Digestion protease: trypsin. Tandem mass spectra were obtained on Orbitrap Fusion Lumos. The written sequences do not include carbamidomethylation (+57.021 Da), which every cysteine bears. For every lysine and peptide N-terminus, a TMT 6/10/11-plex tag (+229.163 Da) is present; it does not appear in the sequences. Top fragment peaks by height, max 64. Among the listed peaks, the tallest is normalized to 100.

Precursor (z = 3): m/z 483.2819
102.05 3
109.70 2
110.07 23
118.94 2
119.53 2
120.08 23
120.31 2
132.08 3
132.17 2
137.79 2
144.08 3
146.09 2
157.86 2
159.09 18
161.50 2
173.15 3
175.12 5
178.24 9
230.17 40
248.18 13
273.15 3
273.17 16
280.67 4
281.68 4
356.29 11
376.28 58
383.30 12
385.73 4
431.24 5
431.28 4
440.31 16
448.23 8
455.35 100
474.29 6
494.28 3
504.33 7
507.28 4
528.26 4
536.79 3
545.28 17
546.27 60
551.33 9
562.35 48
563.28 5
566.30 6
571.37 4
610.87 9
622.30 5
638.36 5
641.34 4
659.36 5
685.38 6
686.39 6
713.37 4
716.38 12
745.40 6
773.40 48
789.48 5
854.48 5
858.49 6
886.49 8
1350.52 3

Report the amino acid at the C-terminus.
Lysine, symbol K.

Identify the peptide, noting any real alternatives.
1. SNDIGGLWK: 99%

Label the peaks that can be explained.
546.27 = b3, 376.28 = y1, 562.35 = y2, 773.40 = b6, 230.17 = cleaved tag, 159.09 = Imm-W, 273.17 = y2-NH3²⁺, 716.38 = b5, 886.49 = b7, 858.49 = a7, 745.40 = a6, 789.48 = y5, 431.24 = b2, 659.36 = b4, 281.68 = y2²⁺, 528.26 = b3-H2O, 641.34 = b4-H2O

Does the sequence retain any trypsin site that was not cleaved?
No, none.

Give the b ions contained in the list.
b2, b3, b4, b5, b6 and b7.